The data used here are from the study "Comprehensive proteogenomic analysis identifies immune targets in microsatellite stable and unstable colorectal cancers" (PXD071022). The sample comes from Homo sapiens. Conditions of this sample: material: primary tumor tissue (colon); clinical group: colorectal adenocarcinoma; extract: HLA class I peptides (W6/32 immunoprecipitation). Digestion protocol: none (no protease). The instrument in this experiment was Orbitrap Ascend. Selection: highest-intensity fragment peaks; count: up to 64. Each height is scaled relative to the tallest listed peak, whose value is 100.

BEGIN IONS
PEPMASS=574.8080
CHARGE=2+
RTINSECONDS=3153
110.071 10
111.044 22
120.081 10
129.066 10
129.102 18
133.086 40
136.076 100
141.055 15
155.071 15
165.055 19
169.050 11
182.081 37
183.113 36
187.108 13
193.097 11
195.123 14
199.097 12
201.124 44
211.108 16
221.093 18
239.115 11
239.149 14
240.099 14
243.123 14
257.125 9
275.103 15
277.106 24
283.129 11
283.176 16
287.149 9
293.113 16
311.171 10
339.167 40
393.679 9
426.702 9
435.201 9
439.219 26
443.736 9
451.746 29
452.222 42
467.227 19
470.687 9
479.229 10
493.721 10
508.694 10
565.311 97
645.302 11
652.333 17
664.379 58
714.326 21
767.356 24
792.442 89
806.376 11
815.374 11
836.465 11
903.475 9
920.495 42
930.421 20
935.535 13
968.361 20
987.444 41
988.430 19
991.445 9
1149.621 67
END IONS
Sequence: EVQQVLNRY - almost certain, 99%
Mass error: +2.5 ppm
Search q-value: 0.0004
Protein match: Epithelial splicing regulatory protein 2 (ESRP2, Q9H6T0)
Organism: Homo sapiens
Order not shown by the fragments: E1-V2, N7-R8
Assigned peaks: {"182.081": "y1", "452.222": "y3", "565.311": "y4", "664.379": "y5", "792.442": "y6", "920.495": "y7", "435.201": "y3-17", "903.475": "y7-17", "211.108": "b2-18", "339.167": "b3-18", "467.227": "b4-18", "201.124": "a2", "257.125": "internal QQ", "136.076": "immonium Y"}
Probably mixed in: YGYDNVKEY (2+), giving b2 221.093, y3 439.219, y5 652.333, y6 767.356, y7 930.421, y8 987.444